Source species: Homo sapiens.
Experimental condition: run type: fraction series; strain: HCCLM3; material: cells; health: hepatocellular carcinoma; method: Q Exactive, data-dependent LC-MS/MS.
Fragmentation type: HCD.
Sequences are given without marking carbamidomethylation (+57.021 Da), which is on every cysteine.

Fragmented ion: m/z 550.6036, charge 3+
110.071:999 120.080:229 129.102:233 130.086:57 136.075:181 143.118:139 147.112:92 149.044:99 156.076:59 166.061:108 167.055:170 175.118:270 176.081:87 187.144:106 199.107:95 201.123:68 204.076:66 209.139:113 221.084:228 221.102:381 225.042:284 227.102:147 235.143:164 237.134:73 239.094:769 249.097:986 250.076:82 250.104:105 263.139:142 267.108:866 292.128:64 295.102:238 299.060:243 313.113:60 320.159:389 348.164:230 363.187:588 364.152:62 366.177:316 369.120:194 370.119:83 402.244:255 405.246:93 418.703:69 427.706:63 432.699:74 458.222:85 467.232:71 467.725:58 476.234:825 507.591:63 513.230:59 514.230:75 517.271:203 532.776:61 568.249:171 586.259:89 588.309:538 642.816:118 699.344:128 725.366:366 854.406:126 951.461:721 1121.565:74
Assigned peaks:
H immonium 110.071
b2-H2O 249.097
b2 267.108
y8(2+) 476.234
y8 951.461
y6(2+) 363.187
y5 588.309
int VYG 320.159
y6 725.366
b3 366.177
y1 175.118
y3 402.244
b3-H2O 348.164
y4 517.271
Y immonium 136.075
b5-H2O 568.249
int VY-CO 235.143
int PE 227.102
int VY 263.139
b6 699.344
y7 854.406
y11(2+) 642.816
int HV-CO 209.139
int PE-CO 199.107
b5 586.259
y10 1121.565
int HV 237.134
y8-H2O(2+) 467.232
y7-H2O(2+) 418.703
y7(2+) 427.706
y13(3+) 507.591
y9(2+) 532.776
y8-NH3(2+) 467.725
Likeliest peptide: EHVYGIPEHADNLR
Confidence: 0.99
Elemental formula: C72H108N22O23
Intensity explained: 67%
Cleavages seen: 12 of 13
Source protein: Neutral alpha-glucosidase AB (GANAB, Q14697)
Protein positions: 254-267
Order not fixed by the main ion series: N12-L13